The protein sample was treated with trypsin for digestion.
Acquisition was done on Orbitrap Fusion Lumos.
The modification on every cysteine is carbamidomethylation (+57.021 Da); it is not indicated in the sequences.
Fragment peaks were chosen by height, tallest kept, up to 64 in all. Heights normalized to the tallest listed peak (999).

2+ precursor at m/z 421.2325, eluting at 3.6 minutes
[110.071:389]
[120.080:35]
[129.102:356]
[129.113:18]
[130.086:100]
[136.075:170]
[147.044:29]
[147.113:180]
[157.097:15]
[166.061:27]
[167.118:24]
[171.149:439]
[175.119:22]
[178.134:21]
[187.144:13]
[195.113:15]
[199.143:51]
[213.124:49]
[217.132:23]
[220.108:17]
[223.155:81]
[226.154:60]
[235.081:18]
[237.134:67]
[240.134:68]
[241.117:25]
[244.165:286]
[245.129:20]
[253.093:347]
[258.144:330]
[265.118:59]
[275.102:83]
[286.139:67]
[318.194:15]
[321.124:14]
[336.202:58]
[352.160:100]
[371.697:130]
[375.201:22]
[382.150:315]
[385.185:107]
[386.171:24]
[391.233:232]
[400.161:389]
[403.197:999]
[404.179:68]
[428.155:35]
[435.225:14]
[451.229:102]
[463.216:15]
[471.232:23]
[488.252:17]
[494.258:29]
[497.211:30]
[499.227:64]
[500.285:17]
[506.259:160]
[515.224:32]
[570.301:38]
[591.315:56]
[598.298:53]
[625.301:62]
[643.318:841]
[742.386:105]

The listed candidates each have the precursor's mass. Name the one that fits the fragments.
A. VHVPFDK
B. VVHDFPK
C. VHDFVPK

Best fit: B
Match counts for b and y ions: 7 for A, 11 for B and 8 for C.

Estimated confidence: 0.99
Fragment assignments: 643.318 y5; 171.149 a2; 110.071 H immonium; 400.161 int. HDF; 129.102 y1-H2O; 253.093 int. HD; 244.165 y2; 391.233 y3; 147.113 y1; 506.259 y4; 371.697 y6(2+); 742.386 y6; 451.229 b4; 130.086 y1-NH3; 352.160 int. VHD; 237.134 int. VH; 499.227 int. VHDF; 226.154 y2-H2O; 336.202 b3; 598.298 b5; 199.143 b2; 570.301 a5; 120.080 F immonium; 497.211 int. HDFP; 217.132 int. FP-CO; 245.129 int. FP; 488.252 y4-H2O; 318.194 b3-H2O